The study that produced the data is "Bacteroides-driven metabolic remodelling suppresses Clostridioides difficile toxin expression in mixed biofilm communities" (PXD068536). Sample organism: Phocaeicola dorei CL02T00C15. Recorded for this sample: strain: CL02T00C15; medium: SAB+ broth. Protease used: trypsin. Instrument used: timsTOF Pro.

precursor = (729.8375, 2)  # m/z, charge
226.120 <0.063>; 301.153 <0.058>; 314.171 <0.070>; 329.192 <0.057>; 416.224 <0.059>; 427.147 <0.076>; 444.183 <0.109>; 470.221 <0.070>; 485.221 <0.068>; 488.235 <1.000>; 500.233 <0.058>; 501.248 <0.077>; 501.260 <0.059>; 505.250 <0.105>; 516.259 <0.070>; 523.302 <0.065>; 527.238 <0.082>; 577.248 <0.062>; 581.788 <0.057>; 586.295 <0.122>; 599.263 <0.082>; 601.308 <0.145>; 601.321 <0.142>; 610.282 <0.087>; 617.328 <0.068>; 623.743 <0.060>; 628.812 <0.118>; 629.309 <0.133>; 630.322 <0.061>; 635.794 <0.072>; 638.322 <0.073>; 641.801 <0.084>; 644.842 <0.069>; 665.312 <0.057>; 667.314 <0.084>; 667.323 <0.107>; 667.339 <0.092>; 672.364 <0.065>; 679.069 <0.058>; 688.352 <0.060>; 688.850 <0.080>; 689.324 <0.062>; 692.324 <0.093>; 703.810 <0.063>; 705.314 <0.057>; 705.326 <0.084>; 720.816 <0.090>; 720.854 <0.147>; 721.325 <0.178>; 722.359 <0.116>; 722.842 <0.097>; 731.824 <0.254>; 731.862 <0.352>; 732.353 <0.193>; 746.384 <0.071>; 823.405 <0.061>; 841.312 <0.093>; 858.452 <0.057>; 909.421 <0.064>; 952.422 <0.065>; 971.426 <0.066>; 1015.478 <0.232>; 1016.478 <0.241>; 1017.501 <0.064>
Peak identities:
b4	444.183
y4-H2O	470.221
y4	488.235
y5	601.321
y6	672.364
precursor-H2O++	720.816
precursor-NH3++	721.325
b8-NH3	841.312
b9	971.426
y9	1015.478
y9 isotope	1016.478
Matches:
#1 TNNNPDMAIPEDK: 90%
Mods: none; Elemental formula: C59H95N17O24S; Precursor error: +10.1 ppm; Explained intensity: 33%; Backbone bonds with an ion: 4 of 12; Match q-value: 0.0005; Measured neutral mass: 1457.660 Da; Order taken from the database: T1-N4, P5-M7, P10-K13